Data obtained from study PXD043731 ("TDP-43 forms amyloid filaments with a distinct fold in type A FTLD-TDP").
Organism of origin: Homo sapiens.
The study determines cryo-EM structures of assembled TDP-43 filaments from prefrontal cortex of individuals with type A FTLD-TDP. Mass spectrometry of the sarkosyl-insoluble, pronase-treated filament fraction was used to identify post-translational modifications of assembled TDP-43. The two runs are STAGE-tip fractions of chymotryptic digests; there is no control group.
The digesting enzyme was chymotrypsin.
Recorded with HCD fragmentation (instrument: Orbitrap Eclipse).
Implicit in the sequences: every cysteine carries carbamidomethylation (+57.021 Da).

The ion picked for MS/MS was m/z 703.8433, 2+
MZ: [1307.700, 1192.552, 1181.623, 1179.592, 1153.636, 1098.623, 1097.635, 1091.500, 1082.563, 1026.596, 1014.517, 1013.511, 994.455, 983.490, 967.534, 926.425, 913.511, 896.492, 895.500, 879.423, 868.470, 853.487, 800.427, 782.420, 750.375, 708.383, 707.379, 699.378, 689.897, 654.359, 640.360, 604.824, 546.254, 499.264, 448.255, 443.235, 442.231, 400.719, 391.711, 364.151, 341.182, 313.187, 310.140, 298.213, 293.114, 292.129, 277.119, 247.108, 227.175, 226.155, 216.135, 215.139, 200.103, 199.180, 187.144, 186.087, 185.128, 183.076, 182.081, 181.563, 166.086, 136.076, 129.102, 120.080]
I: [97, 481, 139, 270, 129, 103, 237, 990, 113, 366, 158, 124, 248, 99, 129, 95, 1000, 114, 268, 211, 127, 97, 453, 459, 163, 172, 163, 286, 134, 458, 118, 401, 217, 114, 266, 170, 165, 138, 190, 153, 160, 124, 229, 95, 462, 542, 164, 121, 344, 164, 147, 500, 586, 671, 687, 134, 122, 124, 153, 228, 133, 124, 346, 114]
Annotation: y_9 = 1091.500; a_2 = 187.144; b_2 = 215.139; y_10 = 1192.552; y_8 = 994.455; y_9++ = 546.254; y_7 = 879.423; y_2-H2O = 277.119; y_6 = 750.375; y_1 = 166.086; immonium F = 120.080
Ranked matches:
#1 TITPDEARVEEF | 0.99
Formula: C61H95N15O23
Precursor error: -0.3 ppm
Explained intensity: 24%
From protein: Isocitrate dehydrogenase [NADP], mitochondrial (IDH2, P48735)
Location: 115-126
Taxon: Homo sapiens
Measured neutral mass: 1405.672 Da
Specificity: one end was not made by the enzyme